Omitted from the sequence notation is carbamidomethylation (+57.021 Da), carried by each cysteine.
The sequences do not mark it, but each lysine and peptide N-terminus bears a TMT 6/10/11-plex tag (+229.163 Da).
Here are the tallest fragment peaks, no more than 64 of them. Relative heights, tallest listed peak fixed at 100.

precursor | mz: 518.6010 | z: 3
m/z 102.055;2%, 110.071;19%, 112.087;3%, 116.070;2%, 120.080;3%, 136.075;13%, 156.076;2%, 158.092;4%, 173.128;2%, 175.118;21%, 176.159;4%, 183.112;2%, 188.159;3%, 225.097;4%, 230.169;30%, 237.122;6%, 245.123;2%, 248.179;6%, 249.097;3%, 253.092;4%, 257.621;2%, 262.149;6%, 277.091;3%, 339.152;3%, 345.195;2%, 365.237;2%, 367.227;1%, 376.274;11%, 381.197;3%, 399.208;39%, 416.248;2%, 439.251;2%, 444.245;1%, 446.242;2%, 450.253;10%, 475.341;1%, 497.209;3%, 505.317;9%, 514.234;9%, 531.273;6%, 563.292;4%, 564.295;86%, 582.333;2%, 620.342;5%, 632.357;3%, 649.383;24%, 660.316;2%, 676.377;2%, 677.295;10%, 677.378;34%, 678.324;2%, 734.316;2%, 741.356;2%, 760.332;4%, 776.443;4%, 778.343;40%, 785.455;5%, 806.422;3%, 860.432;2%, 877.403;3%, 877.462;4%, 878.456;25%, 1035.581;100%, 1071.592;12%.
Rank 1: YGNIVTYDHSR
Confidence in the match: 0.99
Modified residues: only the fixed ones; Molecular formula: C66[13C]4H105N18[15N]O21; Explained intensity: 60%; Residues the ladder does not order: Y1-G2
What each peak is:
m/z 102.055;2% ?, 110.071;19% imm(H), 112.087;3% imm(R-NH3), 116.070;2% ?, 120.080;3% ?, 136.075;13% imm(Y), 156.076;2% ?, 158.092;4% y1-NH3, 173.128;2% ?, 175.118;21% y1, 176.159;4% ?, 183.112;2% ?, 188.159;3% ?, 225.097;4% int HS, 230.169;30% cleaved tag, 237.122;6% ?, 245.123;2% y2-NH3, 248.179;6% ?, 249.097;3% ?, 253.092;4% int DH, 257.621;2% y4++, 262.149;6% y2, 277.091;3% ?, 339.152;3% y5++, 345.195;2% ?, 365.237;2% a1, 367.227;1% ?, 376.274;11% ?, 381.197;3% y3-H2O, 399.208;39% y3, 416.248;2% ?, 439.251;2% ?, 444.245;1% ?, 446.242;2% ?, 450.253;10% b2, 475.341;1% ?, 497.209;3% y4-NH3, 505.317;9% ?, 514.234;9% y4, 531.273;6% ?, 563.292;4% ?, 564.295;86% b3, 582.333;2% ?, 620.342;5% ?, 632.357;3% ?, 649.383;24% a4, 660.316;2% ?, 676.377;2% ?, 677.295;10% y5, 677.378;34% b4, 678.324;2% ?, 734.316;2% ?, 741.356;2% ?, 760.332;4% y6-H2O, 776.443;4% b5, 778.343;40% y6, 785.455;5% ?, 806.422;3% ?, 860.432;2% ?, 877.403;3% y7, 877.462;4% ?, 878.456;25% ?, 1035.581;100% ?, 1071.592;12% ?.

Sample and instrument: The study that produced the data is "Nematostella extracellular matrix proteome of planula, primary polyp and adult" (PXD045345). Source species: Nematostella vectensis. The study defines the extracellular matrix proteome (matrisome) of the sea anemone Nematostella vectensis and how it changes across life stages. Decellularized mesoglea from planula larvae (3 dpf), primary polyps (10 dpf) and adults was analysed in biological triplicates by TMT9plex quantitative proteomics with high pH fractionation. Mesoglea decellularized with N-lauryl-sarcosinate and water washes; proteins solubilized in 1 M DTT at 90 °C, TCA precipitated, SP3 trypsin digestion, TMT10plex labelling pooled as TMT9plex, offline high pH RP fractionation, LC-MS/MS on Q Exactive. The sample: material: decellularized mesoglea (extracellular matrix). Proteins were digested with trypsin. Instrument used: Q Exactive.